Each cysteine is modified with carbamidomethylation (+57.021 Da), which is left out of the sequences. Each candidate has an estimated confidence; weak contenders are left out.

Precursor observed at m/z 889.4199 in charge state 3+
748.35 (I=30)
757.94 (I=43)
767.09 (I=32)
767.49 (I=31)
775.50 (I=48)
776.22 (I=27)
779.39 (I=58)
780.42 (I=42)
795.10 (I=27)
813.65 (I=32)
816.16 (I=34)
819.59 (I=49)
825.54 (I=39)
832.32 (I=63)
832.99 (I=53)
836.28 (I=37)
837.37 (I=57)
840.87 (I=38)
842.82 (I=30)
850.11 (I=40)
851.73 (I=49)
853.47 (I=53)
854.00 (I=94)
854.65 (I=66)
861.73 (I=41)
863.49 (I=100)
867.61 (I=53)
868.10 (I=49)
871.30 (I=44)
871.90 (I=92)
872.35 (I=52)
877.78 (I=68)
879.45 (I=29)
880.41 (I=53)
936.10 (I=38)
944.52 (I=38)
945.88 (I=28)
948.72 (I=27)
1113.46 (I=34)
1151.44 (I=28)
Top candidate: GTQSPVVKDEYCLCHLSTGDMLR 60%
Measured neutral mass: 2665.238 Da
Peak annotations: {"y7": 779.39, "b14²⁺": 819.59, "b16²⁺": 944.52, "y13²⁺": 813.65}

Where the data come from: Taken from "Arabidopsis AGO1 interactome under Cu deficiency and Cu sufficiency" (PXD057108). Sample organism: Arabidopsis thaliana. The digest was prepared with trypsin. Acquisition details: instrument Orbitrap Fusion, fragmentation CID. Fragment tolerance: 0.5 m/z.